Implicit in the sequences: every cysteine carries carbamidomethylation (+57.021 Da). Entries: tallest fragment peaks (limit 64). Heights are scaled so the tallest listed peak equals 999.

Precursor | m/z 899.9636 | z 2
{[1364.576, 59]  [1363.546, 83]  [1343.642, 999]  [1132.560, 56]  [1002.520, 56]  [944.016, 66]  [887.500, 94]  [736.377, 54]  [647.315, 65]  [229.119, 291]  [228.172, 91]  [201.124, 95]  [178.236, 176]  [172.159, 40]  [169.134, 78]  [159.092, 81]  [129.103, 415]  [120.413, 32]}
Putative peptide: DIVKPDEDLEQQTLR (0.90)
Calculated mass: 1797.9109 Da; Precursor mass error: +1.0 ppm; Matched intensity: 59%; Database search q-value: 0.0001; Residues the ladder does not order: D1-I2, P5-E7, L9-R15
Annotation:
a2 201.124
int. VK 228.172
b2 229.119
y12^2+ 736.377
y7 887.500
y8 1002.520
y11 1343.642

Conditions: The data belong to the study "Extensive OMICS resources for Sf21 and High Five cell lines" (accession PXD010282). Species listed for the study: Spodoptera frugiperda and Trichoplusia ni. The sample: strain: High Five; material: cells; extract: tryptic peptides, high pH reversed-phase prefractionated; method: MaxQuant Andromeda peak list, HCD FTMS. Proteins were cut into peptides with trypsin. Fragment peaks have been charge-reduced to 1+ wherever their charge could be determined.